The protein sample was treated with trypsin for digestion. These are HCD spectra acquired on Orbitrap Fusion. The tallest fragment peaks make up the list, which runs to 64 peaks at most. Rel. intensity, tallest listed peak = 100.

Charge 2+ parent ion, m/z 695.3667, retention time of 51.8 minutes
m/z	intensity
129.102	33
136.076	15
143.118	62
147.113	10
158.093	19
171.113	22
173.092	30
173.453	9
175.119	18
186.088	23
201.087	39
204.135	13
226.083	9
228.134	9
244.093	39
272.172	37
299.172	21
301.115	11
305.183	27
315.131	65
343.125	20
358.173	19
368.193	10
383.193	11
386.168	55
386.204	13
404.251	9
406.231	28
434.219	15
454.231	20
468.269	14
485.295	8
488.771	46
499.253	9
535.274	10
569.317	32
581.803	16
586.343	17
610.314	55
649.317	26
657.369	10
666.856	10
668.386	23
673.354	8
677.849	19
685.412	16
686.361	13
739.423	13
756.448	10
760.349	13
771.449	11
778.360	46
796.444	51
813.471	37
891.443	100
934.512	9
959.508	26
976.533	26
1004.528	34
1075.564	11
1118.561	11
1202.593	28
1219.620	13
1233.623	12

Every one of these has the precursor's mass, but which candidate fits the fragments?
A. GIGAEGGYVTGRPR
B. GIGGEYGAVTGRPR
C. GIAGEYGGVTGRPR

B, peptide GIGGEYGAVTGRPR. How many b and y ions match? 13 for A, 16 for B and 11 for C.

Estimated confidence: 0.99
Annotated peaks: y1 175.119 | y2 272.172 | y4 485.295 | y5 586.343 | y6 685.412 | y7 756.448 | y8 813.471 | y9 976.533 | y9(2+) 488.771 | y11(2+) 581.803 | y12 1219.620 | y12(2+) 610.314 | y13(2+) 666.856 | b2 171.113 | b3 228.134 | b12 1118.561 | y1-NH3 158.093 | y4-NH3 468.269 | y5-NH3 569.317 | y6-NH3 668.386 | y7-NH3 739.423 | y8-NH3 796.444 | y9-NH3 959.508 | y12-NH3 1202.593 | a2 143.118 | prec-H2O(2+) 686.361 | internal GGE-H2O 226.083 | internal GGE 244.093 | imm(Y) 136.076
Likely interfering peptide: AENAIIENETTGK/2 at m/z 695.35, with y1 147.113 | b2 201.087 | y2 204.135 | y3 305.183 | b3 315.131 | b4 386.168 | y4 406.231 | b5 499.253 | y5 535.274 | y6 649.317 | y7 778.360 | y8 891.443 | y9 1004.528 | y10 1075.564